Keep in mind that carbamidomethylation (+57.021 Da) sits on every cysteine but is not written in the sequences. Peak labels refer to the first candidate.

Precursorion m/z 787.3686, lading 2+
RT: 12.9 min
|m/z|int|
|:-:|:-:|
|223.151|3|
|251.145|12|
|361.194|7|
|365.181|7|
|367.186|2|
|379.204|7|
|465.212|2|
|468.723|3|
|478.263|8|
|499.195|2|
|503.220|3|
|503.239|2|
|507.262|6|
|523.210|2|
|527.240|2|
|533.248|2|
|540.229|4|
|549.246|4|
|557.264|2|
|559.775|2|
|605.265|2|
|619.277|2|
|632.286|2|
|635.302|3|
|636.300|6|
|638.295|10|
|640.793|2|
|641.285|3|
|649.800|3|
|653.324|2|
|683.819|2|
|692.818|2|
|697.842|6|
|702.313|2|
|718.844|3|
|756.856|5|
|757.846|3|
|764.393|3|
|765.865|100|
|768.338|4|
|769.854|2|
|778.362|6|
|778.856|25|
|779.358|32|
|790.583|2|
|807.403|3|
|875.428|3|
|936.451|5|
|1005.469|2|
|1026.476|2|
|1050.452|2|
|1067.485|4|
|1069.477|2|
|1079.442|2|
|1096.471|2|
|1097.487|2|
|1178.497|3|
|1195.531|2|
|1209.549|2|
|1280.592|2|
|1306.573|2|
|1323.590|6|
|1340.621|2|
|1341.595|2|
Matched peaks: 365.181 y3+; 478.263 y4+; 638.295 y5+; 1067.485 y8+; 1195.531 y9+; 1323.590 y10+; 718.844 y11++; 251.145 b2+; 379.204 b3+; 507.262 b4+; 636.300 b5+; 807.403 b6+; 936.451 b7+; 468.723 b7++; 1096.471 b8+; 1209.549 b9+; 1050.452 y8-NH3+; 1178.497 y9-NH3+; 1306.573 y10-NH3+; 361.194 b3-H2O+; 619.277 b5-NH3+; 1079.442 b8-NH3+; 540.229 b8-NH3++; 223.151 a2+; 778.362 prec-H2O++; 778.856 prec-NH3++; 557.264 QQEK(carb) internal; 779.358 prec-NH3++ M+1
Proposed sequence: HLQQEK(carb)ECLMSK [good, 90%]
Modified residues: carbamylation on K6
Molecular formula: C64H108N20O22S2
Precursor error: -10.3 ppm
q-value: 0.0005

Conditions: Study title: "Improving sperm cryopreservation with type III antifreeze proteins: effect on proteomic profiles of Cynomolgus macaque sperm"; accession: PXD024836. Recorded for this sample: organism: Macaca fascicularis; material: sperm. Digest: trypsin. Note that the instrument was timsTOF Pro.